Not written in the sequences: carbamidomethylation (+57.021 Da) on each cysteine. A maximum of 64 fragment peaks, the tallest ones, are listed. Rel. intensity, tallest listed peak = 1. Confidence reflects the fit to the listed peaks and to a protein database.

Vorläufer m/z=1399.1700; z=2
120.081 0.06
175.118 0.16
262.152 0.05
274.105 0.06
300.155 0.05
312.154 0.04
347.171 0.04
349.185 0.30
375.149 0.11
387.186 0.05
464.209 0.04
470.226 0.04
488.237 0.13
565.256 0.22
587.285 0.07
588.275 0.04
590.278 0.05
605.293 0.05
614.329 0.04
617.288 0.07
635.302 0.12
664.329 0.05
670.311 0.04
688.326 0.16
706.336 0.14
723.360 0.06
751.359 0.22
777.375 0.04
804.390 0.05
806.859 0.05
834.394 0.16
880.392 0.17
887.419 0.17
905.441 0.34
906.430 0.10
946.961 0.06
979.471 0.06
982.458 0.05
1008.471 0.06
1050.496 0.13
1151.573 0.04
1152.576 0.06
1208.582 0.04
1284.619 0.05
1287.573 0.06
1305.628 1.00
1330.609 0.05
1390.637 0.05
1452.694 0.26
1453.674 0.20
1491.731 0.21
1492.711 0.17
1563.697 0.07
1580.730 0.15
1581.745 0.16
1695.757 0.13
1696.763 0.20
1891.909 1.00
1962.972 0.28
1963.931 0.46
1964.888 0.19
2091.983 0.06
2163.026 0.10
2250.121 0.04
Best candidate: TSGELFAQAPVDQ[Deamidated]FPGTAVESVTDSSR
Estimated probability: 70%
Lower-ranked matches: TSGELFAQAPVDQFPGTAVESVTDSSR via the M+1 peak, 30%
From protein: Adaptin ear-binding coat-associated protein 2 (NECAP2, Q9NVZ3); Location: 63-89; Organism: Homo sapiens
Fragment assignments for the leading candidate: 120.081 imm. F, 175.118 y1, 262.152 y2, 274.105 internal SGE, 300.155 internal GEL, 312.154 internal PVD, 347.171 internal FAQ, 349.185 y3, 375.149 b4, 387.186 internal SGEL, 464.209 y4, 470.226 b5-H2O, 488.237 b5, 565.256 y5, 617.288 b6-H2O, 635.302 b6, 664.329 y6, 688.326 b7-H2O, 706.336 b7, 751.359 y7, 834.394 b8, 880.392 y8, 887.419 b9-H2O, 905.441 b9, 946.961 y18++, 979.471 y9, 982.458 y19++, 1050.496 y10, 1151.573 y11, 1152.576 y11 isotope, 1208.582 y12, 1305.628 y13, 1390.637 precursor-NH3++, 1452.694 y14, 1492.711 b14, 1581.745 y15, 1696.763 y16, 1963.931 y19, 2091.983 y20, 2163.026 y21

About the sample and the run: Species: Homo sapiens. Experimental condition: material: formalin-fixed paraffin-embedded tumor tissue; clinical group: diffuse large B-cell lymphoma; mixed: patient tumor and super-SILAC cell line standard; extract: tryptic peptides, strong anion exchange fractionation. Proteolysis: trypsin. Fragmentation was done with HCD.